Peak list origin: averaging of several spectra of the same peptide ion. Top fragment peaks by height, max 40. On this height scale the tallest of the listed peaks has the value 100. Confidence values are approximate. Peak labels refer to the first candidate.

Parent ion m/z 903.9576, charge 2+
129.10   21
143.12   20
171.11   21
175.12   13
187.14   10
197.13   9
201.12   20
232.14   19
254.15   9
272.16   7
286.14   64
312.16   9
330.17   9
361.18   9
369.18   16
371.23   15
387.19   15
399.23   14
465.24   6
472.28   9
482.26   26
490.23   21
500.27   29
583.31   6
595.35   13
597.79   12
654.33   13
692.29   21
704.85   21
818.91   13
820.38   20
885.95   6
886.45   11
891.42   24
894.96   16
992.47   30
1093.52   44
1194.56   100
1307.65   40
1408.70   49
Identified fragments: 175.12 [y1], 232.14 [y2], 361.18 [y3], 490.23 [y4], 692.29 [y6], 820.38 [y7], 891.42 [y8], 992.47 [y9], 1093.52 [y10], 1194.56 [y11], 597.79 [y11++], 1307.65 [y12], 654.33 [y12++], 1408.70 [y13], 704.85 [y13++], 818.91 [y15++], 171.11 [b2], 286.14 [b3], 399.23 [b4], 500.27 [b5], 482.26 [b5-H2O], 595.35 [b6-H2O], 143.12 [a2], 371.23 [a4], 472.28 [a5], 894.96 [p-H2O++], 312.16 [internal-DIT-H2O], 330.17 [internal-DIT]
Likeliest peptide: GLDITITTTAKSDEEGR 0.99
Elemental formula: C74H127N21O31; Calculated monoisotopic mass: 1805.9007 Da; Bonds covered: 14 of 16; Protein match: Large ribosomal subunit protein uL5 (rplE, P62399); Residues: 151-167; Species: Escherichia coli; Stretches of unproven order: G1-L2, S12-D13

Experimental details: The sample derives from Escherichia coli. For these spectra the fragmentation method was HCD.